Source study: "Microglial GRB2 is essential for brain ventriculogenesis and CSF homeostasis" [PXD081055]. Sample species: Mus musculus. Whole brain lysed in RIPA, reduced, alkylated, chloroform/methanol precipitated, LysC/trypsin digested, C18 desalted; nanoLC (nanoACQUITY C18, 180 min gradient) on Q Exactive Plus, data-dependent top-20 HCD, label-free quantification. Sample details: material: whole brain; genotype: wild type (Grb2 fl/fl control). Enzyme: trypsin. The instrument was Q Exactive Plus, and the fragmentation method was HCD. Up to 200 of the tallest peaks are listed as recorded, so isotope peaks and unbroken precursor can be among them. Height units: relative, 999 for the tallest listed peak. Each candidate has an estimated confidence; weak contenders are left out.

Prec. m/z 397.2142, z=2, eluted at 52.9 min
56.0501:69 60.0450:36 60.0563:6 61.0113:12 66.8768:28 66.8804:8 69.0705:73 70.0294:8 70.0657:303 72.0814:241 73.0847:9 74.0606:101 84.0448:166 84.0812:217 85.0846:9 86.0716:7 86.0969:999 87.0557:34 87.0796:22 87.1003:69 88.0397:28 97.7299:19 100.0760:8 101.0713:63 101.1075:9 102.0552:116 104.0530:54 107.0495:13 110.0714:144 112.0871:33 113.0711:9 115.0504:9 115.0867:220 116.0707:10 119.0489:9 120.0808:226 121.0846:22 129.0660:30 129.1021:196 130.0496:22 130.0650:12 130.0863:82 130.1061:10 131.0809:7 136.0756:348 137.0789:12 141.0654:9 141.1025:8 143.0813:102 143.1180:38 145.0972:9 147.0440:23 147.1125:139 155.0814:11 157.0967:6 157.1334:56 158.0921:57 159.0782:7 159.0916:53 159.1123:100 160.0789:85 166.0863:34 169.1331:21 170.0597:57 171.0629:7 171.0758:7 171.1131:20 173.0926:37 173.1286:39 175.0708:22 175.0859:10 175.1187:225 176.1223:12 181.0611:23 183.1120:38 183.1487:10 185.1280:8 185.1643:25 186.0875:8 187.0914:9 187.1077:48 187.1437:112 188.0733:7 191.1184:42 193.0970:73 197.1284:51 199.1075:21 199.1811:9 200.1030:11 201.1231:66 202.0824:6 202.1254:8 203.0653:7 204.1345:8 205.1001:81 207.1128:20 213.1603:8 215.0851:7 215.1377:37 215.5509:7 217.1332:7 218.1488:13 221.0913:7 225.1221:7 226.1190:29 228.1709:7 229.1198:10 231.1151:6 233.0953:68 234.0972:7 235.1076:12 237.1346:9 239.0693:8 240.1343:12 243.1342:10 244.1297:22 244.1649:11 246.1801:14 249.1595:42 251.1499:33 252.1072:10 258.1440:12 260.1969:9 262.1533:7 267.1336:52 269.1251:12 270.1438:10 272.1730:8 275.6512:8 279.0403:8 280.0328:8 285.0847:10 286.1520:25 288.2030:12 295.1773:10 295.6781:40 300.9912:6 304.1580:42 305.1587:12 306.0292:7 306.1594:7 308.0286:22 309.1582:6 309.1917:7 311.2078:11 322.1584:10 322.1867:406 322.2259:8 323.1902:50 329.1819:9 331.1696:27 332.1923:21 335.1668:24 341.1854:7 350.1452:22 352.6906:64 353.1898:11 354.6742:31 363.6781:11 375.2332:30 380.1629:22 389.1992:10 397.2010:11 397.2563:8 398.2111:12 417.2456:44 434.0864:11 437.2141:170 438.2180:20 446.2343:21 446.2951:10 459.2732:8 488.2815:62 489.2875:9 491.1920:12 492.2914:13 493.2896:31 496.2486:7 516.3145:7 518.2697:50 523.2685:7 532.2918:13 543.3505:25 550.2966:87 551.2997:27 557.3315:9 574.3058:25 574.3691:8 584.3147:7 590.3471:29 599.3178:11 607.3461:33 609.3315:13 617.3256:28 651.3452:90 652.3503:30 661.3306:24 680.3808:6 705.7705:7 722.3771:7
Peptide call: AATLDFR (confident, 98%)
Modifications: none | Calculated mass: 792.4130 Da | Precursor error: +1.1 ppm | Share of listed intensity explained: 37% | Neutral mass: 792.414 Da | Residues the ladder does not order: none
Peak annotations: 74.06 is imm. T, 86.10 is imm. L/I, 87.10 is imm. L/I isotope, 88.04 is imm. D, 112.09 is imm. R-NH3, 115.09 is a2, 120.08 is imm. F, 121.08 is imm. F isotope, 143.08 is b2, 158.09 is y1-NH3, 175.12 is y1, 176.12 is y1 isotope, 226.12 is b3-H2O, 244.13 is b3, 275.65 is y4++, 322.19 is y2, 323.19 is y2 isotope, 352.69 is y6-H2O++, 353.19 is y6-H2O++ isotope, 437.21 is y3, 438.22 is y3 isotope, 532.29 is y4-H2O, 550.30 is y4, 551.30 is y4 isotope, 651.35 is y5, 652.35 is y5 isotope, 722.38 is y6